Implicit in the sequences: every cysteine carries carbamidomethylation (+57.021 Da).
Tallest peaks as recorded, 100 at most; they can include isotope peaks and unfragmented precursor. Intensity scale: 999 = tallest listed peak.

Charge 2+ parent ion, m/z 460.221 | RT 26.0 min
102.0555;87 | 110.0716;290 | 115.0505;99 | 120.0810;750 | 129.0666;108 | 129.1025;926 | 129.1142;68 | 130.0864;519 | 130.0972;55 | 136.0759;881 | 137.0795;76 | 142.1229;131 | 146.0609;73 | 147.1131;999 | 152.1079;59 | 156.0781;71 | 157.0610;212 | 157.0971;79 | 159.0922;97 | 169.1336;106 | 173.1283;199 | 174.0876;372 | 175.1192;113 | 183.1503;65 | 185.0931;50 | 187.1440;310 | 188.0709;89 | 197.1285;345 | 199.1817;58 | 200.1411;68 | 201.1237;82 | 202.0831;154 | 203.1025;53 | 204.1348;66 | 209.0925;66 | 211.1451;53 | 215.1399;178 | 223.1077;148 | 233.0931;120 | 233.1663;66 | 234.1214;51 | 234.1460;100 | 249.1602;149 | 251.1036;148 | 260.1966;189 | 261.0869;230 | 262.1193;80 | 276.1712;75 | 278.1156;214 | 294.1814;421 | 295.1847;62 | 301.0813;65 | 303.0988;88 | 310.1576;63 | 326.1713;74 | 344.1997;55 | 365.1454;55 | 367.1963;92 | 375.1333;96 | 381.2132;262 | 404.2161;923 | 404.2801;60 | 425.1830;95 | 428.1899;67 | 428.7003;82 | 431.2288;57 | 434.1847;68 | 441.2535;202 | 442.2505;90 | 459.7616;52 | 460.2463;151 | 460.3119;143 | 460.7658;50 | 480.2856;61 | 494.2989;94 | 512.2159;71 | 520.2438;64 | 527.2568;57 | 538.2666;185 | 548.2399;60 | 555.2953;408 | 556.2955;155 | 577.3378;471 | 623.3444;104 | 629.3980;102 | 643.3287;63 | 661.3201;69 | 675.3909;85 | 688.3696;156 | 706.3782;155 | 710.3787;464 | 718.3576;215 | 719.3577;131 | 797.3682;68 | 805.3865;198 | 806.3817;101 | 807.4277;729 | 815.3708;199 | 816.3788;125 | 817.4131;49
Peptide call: NSYNFFK
Estimated confidence: confident, 99%
Close rivals: -
Modified residues: none
Explained intensity: 40%
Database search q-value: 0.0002
Precursor neutral mass: 918.427 Da
Order not shown by the fragments: none
Marked peaks: {"147.1131": "y(1)", "294.1814": "y(2)", "441.2535": "y(3)", "555.2953": "y(4)", "718.3576": "y(5)", "805.3865": "y(6)", "202.0831": "b(2)", "365.1454": "b(3)", "129.1025": "y(1)-H2O", "130.0864": "y(1)-NH3", "276.1712": "y(2)-H2O", "538.2666": "y(4)-NH3", "174.0876": "a(2)", "425.1830": "int. YNF", "512.2159": "int. SYNF", "120.0810": "imm. F", "136.0759": "imm. Y", "137.0795": "imm. Y 13C", "295.1847": "y(2) 13C", "556.2955": "y(4) 13C", "719.3577": "y(5) 13C"}

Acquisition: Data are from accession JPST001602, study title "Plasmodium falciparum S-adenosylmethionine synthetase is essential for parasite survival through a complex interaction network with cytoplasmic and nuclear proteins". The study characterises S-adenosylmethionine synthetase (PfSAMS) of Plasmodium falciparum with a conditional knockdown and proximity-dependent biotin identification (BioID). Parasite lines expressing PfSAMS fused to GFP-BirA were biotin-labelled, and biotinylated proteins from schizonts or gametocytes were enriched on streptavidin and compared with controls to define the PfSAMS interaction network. The sample: organism: Plasmodium falciparum; strain: NF54; extract: streptavidin pull-down of biotinylated proteins; method: nanoLC-MS/MS Orbitrap Exploris 480 DDA positive mode. Digestion of the proteins employed trypsin. Peptides were fragmented with HCD.